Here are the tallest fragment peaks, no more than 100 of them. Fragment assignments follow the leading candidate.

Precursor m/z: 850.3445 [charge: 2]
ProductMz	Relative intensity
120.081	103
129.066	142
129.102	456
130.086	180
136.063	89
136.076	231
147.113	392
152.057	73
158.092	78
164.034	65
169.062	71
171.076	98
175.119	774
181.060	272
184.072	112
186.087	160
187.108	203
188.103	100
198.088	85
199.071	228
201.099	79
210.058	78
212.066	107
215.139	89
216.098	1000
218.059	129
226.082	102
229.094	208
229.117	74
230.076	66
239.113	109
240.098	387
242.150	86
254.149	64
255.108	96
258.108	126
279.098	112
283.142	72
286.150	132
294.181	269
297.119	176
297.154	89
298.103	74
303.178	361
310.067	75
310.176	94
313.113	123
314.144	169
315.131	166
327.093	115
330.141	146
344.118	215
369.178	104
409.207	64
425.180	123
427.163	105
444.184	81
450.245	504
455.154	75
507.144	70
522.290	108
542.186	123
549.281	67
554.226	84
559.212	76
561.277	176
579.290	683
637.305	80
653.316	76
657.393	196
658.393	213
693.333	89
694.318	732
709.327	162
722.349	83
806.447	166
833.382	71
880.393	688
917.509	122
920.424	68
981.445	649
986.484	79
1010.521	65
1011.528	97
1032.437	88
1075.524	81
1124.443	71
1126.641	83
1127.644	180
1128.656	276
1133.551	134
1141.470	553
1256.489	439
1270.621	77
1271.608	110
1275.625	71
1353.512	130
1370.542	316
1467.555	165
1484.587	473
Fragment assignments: 175.12 (y1+ +R), 303.18 (y2+ +Q), 450.25 (y3+ +F), 579.29 (y4+ +E), 694.32 (y5+ +D), 880.39 (y6+ +W), 981.45 (y7+ +T), 1141.47 (y8+ +C(+57.02)), 1256.49 (y9+ +D), 1370.54 (y10+ +N), 1484.59 (y11+ +N), 216.10 (b2+ +SQ), 330.14 (b3+ +N), 444.18 (b4+ +N), 559.21 (b5+ +D), 158.09 (y1-NH3+), 286.15 (y2-NH3+), 561.28 (y4-H2O+), 1124.44 (y8-NH3+), 1353.51 (y10-NH3+), 1467.56 (y11-NH3+), 198.09 (b2-H2O+), 199.07 (b2-NH3+), 313.11 (b3-NH3+), 427.16 (b4-NH3+), 542.19 (b5-NH3+), 188.10 (a2+), 201.10 (internal NN-CO), 229.09 (internal NN), 230.08 (internal ND), 344.12 (internal NND), 120.08 (imm F)
Proposed sequence: SQNNDC(+57.02)TWDEFQR
Confidence in the match: 0.99
Alternative assignments: none
Mods: carbamidomethylation on C6
Formula: C69H98N22O27S
Calculated monoisotopic mass: 1698.6692 Da
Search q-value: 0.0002
Species: Caenorhabditis elegans

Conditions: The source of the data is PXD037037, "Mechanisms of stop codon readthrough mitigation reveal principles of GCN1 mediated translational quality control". The study's record names Caenorhabditis elegans and Homo sapiens. Digestion of the proteins employed trypsin. The peptide ions were fragmented by HCD; the mass spectrometer was Q Exactive HF.